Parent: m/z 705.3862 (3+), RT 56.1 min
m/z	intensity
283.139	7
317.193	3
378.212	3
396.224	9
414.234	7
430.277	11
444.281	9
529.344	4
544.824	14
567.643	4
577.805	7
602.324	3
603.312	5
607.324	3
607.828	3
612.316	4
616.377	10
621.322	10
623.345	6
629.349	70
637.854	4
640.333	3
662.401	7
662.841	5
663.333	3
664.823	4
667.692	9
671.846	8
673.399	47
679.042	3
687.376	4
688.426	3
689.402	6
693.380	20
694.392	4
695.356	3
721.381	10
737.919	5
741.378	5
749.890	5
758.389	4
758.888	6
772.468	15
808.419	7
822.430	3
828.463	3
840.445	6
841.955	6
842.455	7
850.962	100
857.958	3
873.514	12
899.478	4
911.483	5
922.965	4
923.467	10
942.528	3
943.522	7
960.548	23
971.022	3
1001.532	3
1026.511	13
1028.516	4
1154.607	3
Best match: IN[Deamidated]GKPETVADKSTVGSVLAAR
P(correct): 98%
Modified residues: deamidation on N2; Theoretical neutral mass: 2113.1379 Da; Bond coverage: 16 of 20; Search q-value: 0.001; Measured neutral mass: 2113.137 Da; Residues the ladder does not order: G3-K4, P5-E6, A19-R21
Ion assignments: [(317.193, "y3"), (396.224, "b4-H2O"), (414.234, "b4"), (430.277, "y4"), (529.344, "y5"), (544.824, "y11++"), (577.805, "b11++"), (612.316, "b12-H2O++"), (616.377, "y6"), (621.322, "b12++"), (629.349, "y13-NH3++"), (637.854, "y13++"), (640.333, "b6"), (662.841, "b13-H2O++"), (663.333, "b13-NH3++"), (667.692, "y20+++"), (671.846, "b13++"), (673.399, "y7"), (721.381, "b14++"), (737.919, "y15++"), (741.378, "b7"), (749.890, "b15++"), (772.468, "y8"), (822.430, "b8-H2O"), (840.445, "b8"), (841.955, "y17-H2O++"), (842.455, "y17-NH3++"), (850.962, "y17++"), (873.514, "y9"), (899.478, "b18++"), (911.483, "b9"), (942.528, "y10-H2O"), (943.522, "y19++"), (960.548, "y10"), (1026.511, "b10"), (1154.607, "b11")]

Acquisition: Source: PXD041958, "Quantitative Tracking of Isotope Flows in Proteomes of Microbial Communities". Conditions of this sample: organism: acid mine drainage microbial community; material: biofilm; time: time point 0; setting: laboratory bioreactor, 40 °C, aerobic. Enzyme: trypsin. Data were collected with CID fragmentation on LTQ Orbitrap Velos.